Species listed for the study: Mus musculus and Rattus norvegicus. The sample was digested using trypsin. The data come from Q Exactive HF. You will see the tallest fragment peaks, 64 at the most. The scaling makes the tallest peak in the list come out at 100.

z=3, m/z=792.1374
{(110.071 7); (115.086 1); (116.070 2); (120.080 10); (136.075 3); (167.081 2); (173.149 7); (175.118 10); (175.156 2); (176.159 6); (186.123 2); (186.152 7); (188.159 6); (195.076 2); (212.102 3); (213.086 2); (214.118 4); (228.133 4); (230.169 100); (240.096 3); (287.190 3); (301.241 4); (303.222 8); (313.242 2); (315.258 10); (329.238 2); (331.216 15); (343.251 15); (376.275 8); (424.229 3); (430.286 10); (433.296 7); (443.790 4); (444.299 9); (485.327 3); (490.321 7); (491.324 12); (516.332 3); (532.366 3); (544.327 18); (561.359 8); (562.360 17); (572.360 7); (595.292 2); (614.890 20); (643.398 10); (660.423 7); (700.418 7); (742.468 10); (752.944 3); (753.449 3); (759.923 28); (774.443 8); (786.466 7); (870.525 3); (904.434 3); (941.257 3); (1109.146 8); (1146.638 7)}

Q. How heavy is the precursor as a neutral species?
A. 2373.390 Da, where the mass equals 3 times (m/z − 1.00728).

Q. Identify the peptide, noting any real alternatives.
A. [TMT6plex]-TVNVVQFEPNK[TMT6plex]GAVGK[TMT6plex]
Posterior probability: 99%

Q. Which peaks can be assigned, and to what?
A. whole tag (230.169); y8^2 (614.890); b3 (544.327); b1 (331.216); b4 (643.398); b2 (430.286); imm(F) (120.080); b5 (742.468); a1 (303.222); y1 (376.275); y5 (660.423); precursor-17^3 (786.466); b8 (1146.638); y2 (433.296); int. GAV (228.133); y10^2 13C (753.449); y3 (532.366); a3 (516.332); b6 (870.525); y10^2 (752.944)